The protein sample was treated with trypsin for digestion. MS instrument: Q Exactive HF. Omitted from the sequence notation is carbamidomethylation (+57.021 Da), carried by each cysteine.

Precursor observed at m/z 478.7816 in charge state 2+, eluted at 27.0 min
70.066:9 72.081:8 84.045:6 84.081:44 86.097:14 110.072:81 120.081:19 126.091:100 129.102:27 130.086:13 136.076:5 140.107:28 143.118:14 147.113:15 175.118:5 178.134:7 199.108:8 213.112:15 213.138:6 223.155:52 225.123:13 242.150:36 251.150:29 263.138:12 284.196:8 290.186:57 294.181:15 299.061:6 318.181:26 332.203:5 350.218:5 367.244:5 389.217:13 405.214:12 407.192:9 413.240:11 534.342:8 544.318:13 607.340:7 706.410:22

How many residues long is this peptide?
Length: 7 residues.

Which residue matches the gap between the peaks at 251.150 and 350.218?
It works out to 99.068, which fits valine (V) (residue mass 99.068).

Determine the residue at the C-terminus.
Lysine [K].

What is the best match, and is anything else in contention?
HIVK(+56.03)EFK (0.90)

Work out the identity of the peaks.
72.08 → immonium V
84.05 → immonium E-18
84.08 → immonium K-17
86.10 → immonium L/I
110.07 → immonium H
120.08 → immonium F
129.10 → y1-18
130.09 → y1-17
147.11 → y1
223.16 → a2
251.15 → b2
294.18 → y2
332.20 → b3-18
350.22 → b3
405.21 → y3-18
413.24 → internal VK(+56.03)E
534.34 → b4
607.34 → y4
706.41 → y5

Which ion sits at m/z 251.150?
m/z 251.150 corresponds to b2, i.e. the first 2 residues (HI), charge 1+.

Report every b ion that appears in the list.
b2, b3 and b4.